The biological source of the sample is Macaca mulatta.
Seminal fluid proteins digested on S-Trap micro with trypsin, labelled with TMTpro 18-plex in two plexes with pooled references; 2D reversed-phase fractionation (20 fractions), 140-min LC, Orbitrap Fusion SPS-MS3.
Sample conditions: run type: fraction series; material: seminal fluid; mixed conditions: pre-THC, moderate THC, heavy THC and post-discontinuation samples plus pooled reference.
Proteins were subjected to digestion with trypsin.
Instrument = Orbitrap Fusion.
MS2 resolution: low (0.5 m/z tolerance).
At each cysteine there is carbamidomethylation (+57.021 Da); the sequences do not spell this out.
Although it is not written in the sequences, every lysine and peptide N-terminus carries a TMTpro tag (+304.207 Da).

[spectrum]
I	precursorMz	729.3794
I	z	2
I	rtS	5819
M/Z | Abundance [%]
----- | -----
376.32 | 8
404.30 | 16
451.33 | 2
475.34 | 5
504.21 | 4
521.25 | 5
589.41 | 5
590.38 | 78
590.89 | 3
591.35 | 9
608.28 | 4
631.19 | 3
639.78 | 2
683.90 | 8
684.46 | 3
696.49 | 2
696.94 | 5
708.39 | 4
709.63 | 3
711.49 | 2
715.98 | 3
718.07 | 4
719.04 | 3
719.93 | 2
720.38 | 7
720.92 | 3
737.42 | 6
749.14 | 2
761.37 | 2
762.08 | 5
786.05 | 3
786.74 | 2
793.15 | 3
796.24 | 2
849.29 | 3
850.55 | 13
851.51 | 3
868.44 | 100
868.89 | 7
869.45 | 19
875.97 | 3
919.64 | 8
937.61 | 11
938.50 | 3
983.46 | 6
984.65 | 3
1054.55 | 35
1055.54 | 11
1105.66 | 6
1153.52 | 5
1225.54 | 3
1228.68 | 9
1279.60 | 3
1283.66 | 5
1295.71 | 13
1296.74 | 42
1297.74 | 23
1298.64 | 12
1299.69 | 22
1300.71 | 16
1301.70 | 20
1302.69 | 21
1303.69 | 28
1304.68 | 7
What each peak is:
y3 +WCR 521.25
y4 +S 608.28
y6 +FL 868.44
y7 +D 983.46
y8 +A 1054.55
b1 +V 404.30
b2 +A 475.34
b3 +D 590.38
b4 +F 737.42
b5 +L 850.55
b6 +S 937.61
b8 +WC 1283.66
y3-17 504.21
b6-18 919.64
b7-18 1105.66
a1 376.32
b6 M+1 938.50
y7 M+1 984.65
y8 M+1 1055.54
Peptide matches:
- VADFLSWCR (0.99)
Elemental formula: C60[13C]7H101N15[15N]2O17S | Share of listed intensity explained: 48% | Backbone bonds with an ion: 7 of 8 | Species: Macaca mulatta | Observed mass: 1456.744 Da | Order taken from the database: W7-C8